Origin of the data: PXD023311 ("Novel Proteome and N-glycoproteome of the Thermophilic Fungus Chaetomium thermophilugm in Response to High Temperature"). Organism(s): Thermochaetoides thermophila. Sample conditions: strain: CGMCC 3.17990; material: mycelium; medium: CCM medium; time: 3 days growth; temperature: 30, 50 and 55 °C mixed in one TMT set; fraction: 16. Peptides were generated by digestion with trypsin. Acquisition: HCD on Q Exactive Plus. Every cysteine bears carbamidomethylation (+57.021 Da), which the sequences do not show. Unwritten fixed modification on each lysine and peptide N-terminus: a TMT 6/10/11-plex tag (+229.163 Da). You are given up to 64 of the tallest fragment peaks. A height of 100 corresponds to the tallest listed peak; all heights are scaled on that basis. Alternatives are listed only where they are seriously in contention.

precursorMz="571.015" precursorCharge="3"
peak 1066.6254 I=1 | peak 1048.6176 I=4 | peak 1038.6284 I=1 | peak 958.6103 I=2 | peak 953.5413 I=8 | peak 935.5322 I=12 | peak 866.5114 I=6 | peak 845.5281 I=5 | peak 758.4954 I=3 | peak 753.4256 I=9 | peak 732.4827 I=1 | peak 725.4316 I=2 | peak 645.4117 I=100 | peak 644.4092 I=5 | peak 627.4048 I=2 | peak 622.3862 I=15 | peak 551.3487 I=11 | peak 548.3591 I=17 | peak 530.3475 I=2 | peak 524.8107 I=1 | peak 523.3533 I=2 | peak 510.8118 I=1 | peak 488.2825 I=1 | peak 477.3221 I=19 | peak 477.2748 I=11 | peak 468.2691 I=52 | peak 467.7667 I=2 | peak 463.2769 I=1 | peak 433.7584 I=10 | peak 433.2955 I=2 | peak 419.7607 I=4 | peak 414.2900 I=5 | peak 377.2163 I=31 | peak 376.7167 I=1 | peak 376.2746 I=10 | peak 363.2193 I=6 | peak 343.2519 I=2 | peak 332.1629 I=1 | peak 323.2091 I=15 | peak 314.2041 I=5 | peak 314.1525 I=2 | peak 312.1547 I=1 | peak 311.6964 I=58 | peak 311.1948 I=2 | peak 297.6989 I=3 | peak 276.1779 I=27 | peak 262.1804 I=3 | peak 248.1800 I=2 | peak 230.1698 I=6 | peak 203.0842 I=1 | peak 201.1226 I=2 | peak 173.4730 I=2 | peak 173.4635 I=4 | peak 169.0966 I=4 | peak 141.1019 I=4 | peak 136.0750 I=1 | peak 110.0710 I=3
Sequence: LAHAMLSIPATK - high
PTMs: only the fixed ones; Elemental formula: C72[13C]8H137N17[15N]2O19S; Matched intensity: 92%; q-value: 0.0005; Source protein: Chorismate synthase (CTHT_0015480, G0S202); Position in protein: 251-262; Organism: Chaetomium thermophilum; Precursor neutral mass: 1710.023 Da; Stretches of unproven order: none
Explained peaks: {"immonium H": 110.0710, "int. PA-CO": 141.1019, "int. PA": 169.0966, "int. LS": 201.1226, "int. AM": 203.0842, "tag ion": 230.1698, "b3++": 276.1779, "b4++": 311.6964, "int. MLS-H2O": 314.1525, "y4-H2O++": 314.2041, "y4++": 323.2091, "int. MLS": 332.1629, "b1": 343.2519, "y1": 376.2746, "b5++": 377.2163, "b2": 414.2900, "b6++": 433.7584, "b7-H2O++": 468.2691, "b7++": 477.2748, "y2": 477.3221, "a3": 523.3533, "b8-H2O++": 524.8107, "y3-H2O": 530.3475, "y3": 548.3591, "b3": 551.3487, "b4": 622.3862, "y4-H2O": 627.4048, "y4": 645.4117, "a5": 725.4316, "b5": 753.4256, "y5": 758.4954, "y6": 845.5281, "b6": 866.5114, "b7-H2O": 935.5322, "b7": 953.5413, "y7": 958.6103, "a8": 1038.6284, "b8-H2O": 1048.6176, "b8": 1066.6254}